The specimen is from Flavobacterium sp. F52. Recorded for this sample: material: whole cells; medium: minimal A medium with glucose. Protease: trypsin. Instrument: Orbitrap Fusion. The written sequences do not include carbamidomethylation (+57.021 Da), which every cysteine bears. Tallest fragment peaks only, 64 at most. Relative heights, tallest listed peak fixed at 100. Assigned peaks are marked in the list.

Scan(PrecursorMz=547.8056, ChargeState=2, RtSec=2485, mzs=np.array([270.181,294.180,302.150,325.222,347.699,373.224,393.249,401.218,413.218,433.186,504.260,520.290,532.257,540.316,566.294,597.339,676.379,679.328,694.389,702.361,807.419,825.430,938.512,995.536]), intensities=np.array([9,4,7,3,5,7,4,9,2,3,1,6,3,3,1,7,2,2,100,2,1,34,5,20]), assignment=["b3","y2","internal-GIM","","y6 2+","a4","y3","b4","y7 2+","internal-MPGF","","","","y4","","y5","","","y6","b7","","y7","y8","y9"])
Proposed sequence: VGIMPGFVFK
Confidence in the match: 0.99
Molecular formula: C54H83N11O11S
Mass error: -2.5 ppm
Backbone bonds with an ion: 8 of 9
Neutral mass: 1093.597 Da